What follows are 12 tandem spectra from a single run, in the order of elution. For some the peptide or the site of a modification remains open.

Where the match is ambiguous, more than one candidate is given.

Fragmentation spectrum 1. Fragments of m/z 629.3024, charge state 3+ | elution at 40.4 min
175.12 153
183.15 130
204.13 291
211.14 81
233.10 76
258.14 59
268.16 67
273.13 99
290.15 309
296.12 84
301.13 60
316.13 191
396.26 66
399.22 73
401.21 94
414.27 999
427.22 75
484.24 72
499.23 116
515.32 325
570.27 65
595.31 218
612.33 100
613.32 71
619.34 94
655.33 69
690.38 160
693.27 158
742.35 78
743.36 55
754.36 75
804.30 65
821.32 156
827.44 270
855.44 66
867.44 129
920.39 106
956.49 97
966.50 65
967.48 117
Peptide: ITHM[Oxidation]PTGIVVQC[Carbamidomethyl]QN[Deamidated]DR - 90%
Bond coverage: 8 of 15
Protein match: Peptide chain release factor 2 (prfB, Q1LPK4)
Residues: 255-270
Precursor neutral mass: 1884.885 Da
Stretches of unproven order: I1-M4, P5-G7, C12-N14
Annotated peaks:
  290.15 y2
  693.27 y5
  821.32 y6
  175.12 y1
  867.44 b8
  499.23 b4
  920.39 y7
  754.36 b7
  966.50 b9
  804.30 y6-NH3

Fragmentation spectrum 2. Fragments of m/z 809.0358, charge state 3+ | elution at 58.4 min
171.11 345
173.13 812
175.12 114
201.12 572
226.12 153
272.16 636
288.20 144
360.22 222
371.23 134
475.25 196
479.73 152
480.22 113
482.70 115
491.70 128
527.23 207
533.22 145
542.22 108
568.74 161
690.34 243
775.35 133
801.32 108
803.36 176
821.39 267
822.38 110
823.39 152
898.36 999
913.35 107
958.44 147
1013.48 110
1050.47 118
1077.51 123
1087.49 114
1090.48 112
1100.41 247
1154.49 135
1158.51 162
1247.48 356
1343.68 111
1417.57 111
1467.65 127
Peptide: TPQNDSHMATAIAEHMTNN[Deamidated]NVK - 90%; else TPQNDSHMATAIAEHMTNNN[Deamidated]VK - 5%
Bond coverage: 12 of 21
Protein match: ABC-type transporter, periplasmic component (Rmet_3513, Q1LHJ1)
Residues: 136-157
Precursor neutral mass: 2424.086 Da
Stretches of unproven order: P2-H7, M8-A9, T10-A11, T17-N18, V21-K22
Annotated peaks for the first candidate:
  171.11 a2
  821.39 y7
  690.34 y6
  360.22 y3
  475.25 y4
  803.36 precursor-NH3+++
  1158.51 y10
  568.74 b11-H2O++
  479.73 y8++
  823.39 y15++
  958.44 y8
  533.22 b10-H2O++
  1154.49 b11
  775.35 y21+++
  491.70 b9++
  1467.65 b14
  482.70 b9-H2O++
  1087.49 y9
  1090.48 b20++
  542.22 int(PQNDS)

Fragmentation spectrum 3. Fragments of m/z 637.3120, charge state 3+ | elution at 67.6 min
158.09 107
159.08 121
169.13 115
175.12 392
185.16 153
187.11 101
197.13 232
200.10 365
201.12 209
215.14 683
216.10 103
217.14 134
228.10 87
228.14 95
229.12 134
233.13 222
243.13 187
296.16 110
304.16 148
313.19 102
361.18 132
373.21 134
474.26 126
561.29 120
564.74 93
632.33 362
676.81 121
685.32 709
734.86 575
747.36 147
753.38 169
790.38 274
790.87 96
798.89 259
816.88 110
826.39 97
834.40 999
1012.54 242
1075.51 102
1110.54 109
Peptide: EIAQVGAISANSDASIGER and a sodium ion in place of a proton (+21.982 Da), position not fixed by the fragments - 90%
Protein match: Chaperonin GroEL (groEL, Q1LQS4)
Residues: 143-161
Precursor neutral mass: 1908.914 Da
Annotated peaks:
  834.40 y17++
  685.32 y14++
  215.14 a2
  734.86 y15++
  175.12 y1
  200.10 int(AQ)
  632.33 y6
  790.38 y16-NH3++
  798.89 y16++
  201.12 int(IS)
  243.13 b2
  304.16 y2
  361.18 y3
  474.26 y4
  676.81 y14-NH3++
  159.08 int(SA)
  561.29 y5
  296.16 b3-H2O
  158.09 y1-NH3
  313.19 int(IAQ)
  228.14 int(QV)
  564.74 y11++

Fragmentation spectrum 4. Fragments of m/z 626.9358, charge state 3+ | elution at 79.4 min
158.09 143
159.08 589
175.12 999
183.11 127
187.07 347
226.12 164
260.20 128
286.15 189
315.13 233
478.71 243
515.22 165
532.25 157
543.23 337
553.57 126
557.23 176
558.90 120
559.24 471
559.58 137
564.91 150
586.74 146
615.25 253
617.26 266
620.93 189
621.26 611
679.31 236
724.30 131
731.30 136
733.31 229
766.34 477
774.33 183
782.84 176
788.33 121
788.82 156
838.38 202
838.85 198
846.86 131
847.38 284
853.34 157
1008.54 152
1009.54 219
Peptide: GEQVFQIGSESFNNER, carrying a calcium ion in place of two protons (+37.947 Da) at an undetermined site - 40%
Precursor neutral mass: 1877.786 Da
Annotated peaks:
  175.12 y1
  621.26 precursor-NH3+++
  159.08 a2
  766.34 y6
  187.07 b2
  679.31 y5
  315.13 b3
  733.31 y12++
  286.15 y2-H2O
  620.93 precursor-H2O+++
  774.33 y13-NH3++
  782.84 y13++
  515.22 y4-NH3
  532.25 y4
  586.74 y10-H2O++
  158.09 y1-NH3
  724.30 y12-H2O++
  846.86 y14++

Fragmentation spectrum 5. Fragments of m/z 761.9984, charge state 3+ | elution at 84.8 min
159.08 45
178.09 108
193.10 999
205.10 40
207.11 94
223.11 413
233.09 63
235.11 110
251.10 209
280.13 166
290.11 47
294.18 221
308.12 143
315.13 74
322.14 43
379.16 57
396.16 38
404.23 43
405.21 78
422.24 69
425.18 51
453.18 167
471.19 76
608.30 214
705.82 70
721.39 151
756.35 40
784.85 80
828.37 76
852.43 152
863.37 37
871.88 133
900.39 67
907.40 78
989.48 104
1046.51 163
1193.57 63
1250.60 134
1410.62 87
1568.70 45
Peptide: [Carbamidomethyl]-YSYASSGTC[Carbamidomethyl]GFGHMLGEQFK - 70%
Precursor neutral mass: 2282.973 Da
Annotated peaks:
  193.10 a1
  223.11 int(SY-CO)
  294.18 y2
  608.30 y5
  251.10 int(SY)
  453.18 b3-H2O
  280.13 a2
  1046.51 y9
  852.43 y7
  721.39 y6
  308.12 b2
  1250.60 y11
  871.88 y16++
  235.11 int(YA)
  989.48 y8
  207.11 int(YA-CO)
  1410.62 y12
  784.85 y14++
  907.40 y17++
  405.21 y3-NH3
  471.19 b3
  828.37 y15++
  315.13 int(GEQ)
  705.82 y12++
  422.24 y3
  1193.57 y10
  233.09 int(SY-H2O)
  290.11 b2-H2O
  159.08 int(AS)
  1568.70 y14
  322.14 int(SYA)
  404.23 y3-H2O
  205.10 int(GF)
  756.35 y13++
  863.37 y16-NH3++

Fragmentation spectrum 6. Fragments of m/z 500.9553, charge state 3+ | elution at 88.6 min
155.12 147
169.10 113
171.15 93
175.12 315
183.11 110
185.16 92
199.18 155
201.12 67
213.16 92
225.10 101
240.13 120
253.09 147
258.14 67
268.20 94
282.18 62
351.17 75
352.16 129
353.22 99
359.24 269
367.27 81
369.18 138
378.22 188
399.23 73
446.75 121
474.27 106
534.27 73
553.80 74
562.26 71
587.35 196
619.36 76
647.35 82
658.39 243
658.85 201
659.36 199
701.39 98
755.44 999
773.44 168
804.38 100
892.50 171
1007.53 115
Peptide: VLS[Dehydrated]IVDHPALDAIR - 85%
Bond coverage: 12 of 13
Protein match: ABC transporter, periplasmic substrate-binding protein (Rmet_1211, Q1LP29)
Residues: 33-46
Precursor neutral mass: 1499.844 Da
Stretches of unproven order: A12-I13
Annotated peaks:
  755.44 y7
  175.12 y1
  359.24 y3
  658.39 y6
  587.35 y5
  378.22 y7++
  892.50 y8
  253.09 int(DH)
  155.12 int(LS[Dehydrated]-CO)
  352.16 int(VDH)
  446.75 y8++
  1007.53 y9
  169.10 int(PA)
  183.11 int(LS[Dehydrated])
  474.27 y4
  225.10 int(DH-CO)
  701.39 y13++
  185.16 a2
  213.16 b2
  553.80 y10++
  282.18 b3

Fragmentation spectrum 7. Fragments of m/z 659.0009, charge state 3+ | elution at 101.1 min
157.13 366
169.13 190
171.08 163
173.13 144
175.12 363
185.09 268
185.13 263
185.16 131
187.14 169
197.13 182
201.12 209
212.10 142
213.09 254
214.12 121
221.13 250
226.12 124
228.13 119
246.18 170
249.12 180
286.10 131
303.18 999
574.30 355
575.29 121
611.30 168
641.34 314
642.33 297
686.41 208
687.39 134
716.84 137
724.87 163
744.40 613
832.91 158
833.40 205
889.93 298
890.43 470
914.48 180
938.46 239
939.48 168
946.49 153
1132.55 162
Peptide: VPNTDNLGLDAVGLGVDQR with a sodium ion in place of a proton (+21.982 Da) (unlocalised) - 90%
Protein match: Dihydrolipoyl dehydrogenase (odhL, Q1LLP9)
Residues: 282-300
Precursor neutral mass: 1973.981 Da
Annotated peaks:
  303.18 y2
  744.40 y7
  890.43 y17++ isotope
  175.12 y1
  574.30 y5
  889.93 y17++
  938.46 y18++
  169.13 a2
  197.13 b2
  724.87 y14++
  832.91 y16++
  228.13 int(AVG)

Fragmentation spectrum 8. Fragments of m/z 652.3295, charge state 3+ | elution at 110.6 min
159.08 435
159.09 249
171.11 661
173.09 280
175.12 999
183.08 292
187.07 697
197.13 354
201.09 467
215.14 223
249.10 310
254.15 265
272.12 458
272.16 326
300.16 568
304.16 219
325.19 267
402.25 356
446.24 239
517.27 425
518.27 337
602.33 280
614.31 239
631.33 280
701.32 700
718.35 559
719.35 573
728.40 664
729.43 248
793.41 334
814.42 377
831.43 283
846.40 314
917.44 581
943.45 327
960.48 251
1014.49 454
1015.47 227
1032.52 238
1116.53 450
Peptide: unknown
Precursor neutral mass: 1953.967 Da

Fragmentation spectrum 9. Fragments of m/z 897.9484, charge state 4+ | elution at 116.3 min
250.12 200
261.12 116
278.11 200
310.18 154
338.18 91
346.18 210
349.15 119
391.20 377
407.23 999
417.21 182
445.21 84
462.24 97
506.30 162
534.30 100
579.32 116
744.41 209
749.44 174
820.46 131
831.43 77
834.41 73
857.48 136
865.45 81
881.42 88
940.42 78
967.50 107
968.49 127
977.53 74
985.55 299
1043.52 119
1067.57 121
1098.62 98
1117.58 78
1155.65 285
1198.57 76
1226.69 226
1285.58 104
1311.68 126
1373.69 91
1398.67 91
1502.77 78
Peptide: LNYASSGN[Deamidated]GSLQHVSTELLNEM[Oxidation]AGIQITHVPYK - 60%; else LNYASSGNGSLQHVSTELLNEM[Oxidation]AGIQITHVPYK as its M+1 isotope - 25%
Protein match: Extra-cytoplasmic Solute Receptor (bug, Q1LLH4)
Residues: 156-188
Precursor neutral mass: 3587.764 Da
Annotated peaks for the first candidate:
  407.23 y3
  391.20 b3
  985.55 y8
  1155.65 y10
  1226.69 y11
  744.41 y6
  278.11 int(NY)
  250.12 int(NY-CO)
  506.30 y4
  310.18 y2
  857.48 y7
  349.15 int(NYA)
  261.12 int(PY)
  1098.62 y9
  462.24 b4
  338.18 int(THV)
  445.21 b4-NH3
  865.45 y15++
  1502.77 y13

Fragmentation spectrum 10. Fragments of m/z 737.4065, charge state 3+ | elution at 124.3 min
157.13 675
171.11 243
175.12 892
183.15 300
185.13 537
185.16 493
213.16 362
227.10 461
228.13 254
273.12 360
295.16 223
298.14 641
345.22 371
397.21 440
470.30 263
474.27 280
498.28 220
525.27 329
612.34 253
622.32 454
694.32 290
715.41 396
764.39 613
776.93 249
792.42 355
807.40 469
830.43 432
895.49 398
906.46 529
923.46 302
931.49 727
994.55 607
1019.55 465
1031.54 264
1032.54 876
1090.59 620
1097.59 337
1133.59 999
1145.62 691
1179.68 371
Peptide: ALPEAVVGAGTVLTTDQLQ[Deamidated]AVR - 85%
Bond coverage: 9 of 21
Protein match: 2-dehydro-3-deoxy-phosphogluconate aldolase (eda, Q1LDZ6)
Residues: 63-84
Precursor neutral mass: 2209.198 Da
Stretches of unproven order: A1-L2, P3-V12, Q17-L18, A20-V21
Annotated peaks:
  175.12 y1
  1032.54 y9
  931.49 y8
  1145.62 y10
  157.13 a2
  298.14 int(PEA)
  185.13 b2
  397.21 int(PEAV)
  830.43 y7
  715.41 y6
  345.22 y3
  474.27 y4
  228.13 int(VGA)

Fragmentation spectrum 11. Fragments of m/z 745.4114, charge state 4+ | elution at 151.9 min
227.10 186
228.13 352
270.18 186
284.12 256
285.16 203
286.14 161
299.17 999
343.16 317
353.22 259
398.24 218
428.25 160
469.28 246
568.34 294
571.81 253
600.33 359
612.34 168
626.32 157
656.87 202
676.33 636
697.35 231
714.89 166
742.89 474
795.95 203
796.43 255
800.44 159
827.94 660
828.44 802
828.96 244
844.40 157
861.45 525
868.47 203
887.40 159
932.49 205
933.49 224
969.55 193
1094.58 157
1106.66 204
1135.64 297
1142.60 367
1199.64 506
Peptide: ANLVAVVTN[Deamidated]GTAVLGLGDIGPLAGKPVM[Oxidation]EGK - 90%
Bond coverage: 13 of 30
Protein match: NADP-dependent fused malic enzyme oxidoreductase phosphotransacetylase (maeB, Q1LQ12)
Residues: 80-110
Precursor neutral mass: 2977.616 Da
Stretches of unproven order: A1-L3, V7-T11, A12-L14, G15-L16, G17-D18, P21-L22, G24-K25, P26-K31
Annotated peaks:
  299.17 b3
  828.44 y17++ isotope
  827.94 y17++
  676.33 y6
  861.45 y8
  1199.64 y12
  742.89 y15++
  1142.60 y11
  600.33 y12++
  228.13 int(NL)
  343.16 int(GLGD)
  1135.64 y12-CH4SO
  568.34 b6
  571.81 y11++
  469.28 b5
  933.49 y9 isotope
  398.24 b4
  932.49 y9
  795.95 y17-CH4SO++
  656.87 y13++
  969.55 y20++
  270.18 int(VAV)
  612.34 y6-CH4SO
  286.14 int(LGD)
  1094.58 b12-H2O

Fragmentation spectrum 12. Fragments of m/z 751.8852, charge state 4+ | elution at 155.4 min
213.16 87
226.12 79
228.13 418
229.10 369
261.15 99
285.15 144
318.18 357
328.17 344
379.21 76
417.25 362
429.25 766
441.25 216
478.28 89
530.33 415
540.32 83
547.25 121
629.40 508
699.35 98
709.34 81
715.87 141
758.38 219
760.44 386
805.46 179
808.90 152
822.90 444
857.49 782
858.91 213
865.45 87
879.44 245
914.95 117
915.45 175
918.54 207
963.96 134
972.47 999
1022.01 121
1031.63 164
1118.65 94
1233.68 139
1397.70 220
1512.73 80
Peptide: no confident match
Precursor neutral mass: 3003.512 Da

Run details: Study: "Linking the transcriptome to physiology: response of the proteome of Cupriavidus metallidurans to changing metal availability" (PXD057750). The sample was prepared from Cupriavidus metallidurans CH34. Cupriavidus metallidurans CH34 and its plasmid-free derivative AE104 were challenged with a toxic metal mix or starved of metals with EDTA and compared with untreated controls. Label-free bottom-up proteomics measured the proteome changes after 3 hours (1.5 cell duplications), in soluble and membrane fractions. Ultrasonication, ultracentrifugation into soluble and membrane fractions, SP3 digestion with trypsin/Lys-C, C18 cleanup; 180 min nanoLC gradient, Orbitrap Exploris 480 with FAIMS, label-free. Sample details: medium: Tris-buffered mineral salt medium with sodium gluconate. Proteolytic enzyme: trypsin. The mass spectrometer used was Orbitrap Exploris 480, with HCD as the fragmentation method.